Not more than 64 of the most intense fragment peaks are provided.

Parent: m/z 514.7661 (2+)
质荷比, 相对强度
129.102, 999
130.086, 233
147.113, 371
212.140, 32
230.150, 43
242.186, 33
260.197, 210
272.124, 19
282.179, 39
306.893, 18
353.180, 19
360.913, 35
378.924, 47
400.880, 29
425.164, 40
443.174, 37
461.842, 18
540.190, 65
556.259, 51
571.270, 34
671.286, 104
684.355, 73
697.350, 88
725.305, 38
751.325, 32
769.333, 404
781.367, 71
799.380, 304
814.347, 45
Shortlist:
1. TKDLSSDIK, carrying a sodium ion in place of a proton (+21.982 Da) at an undetermined site 0.90
Peak labels: y1-H2O at 129.10, y1-NH3 at 130.09, y1 at 147.11, b2-H2O at 212.14, b2 at 230.15, y2-H2O at 242.19, y2 at 260.20, internal-LSSD(+21.98) at 425.16, y5 at 571.27, y6 at 684.36, b7-H2O at 751.33, b7 at 769.33, y7-H2O at 781.37, y7 at 799.38

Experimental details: The sample was prepared from Rattus norvegicus. Recorded for this sample: method: nanoLC-MS/MS, data-dependent acquisition, label-free. Cleavage enzyme: trypsin.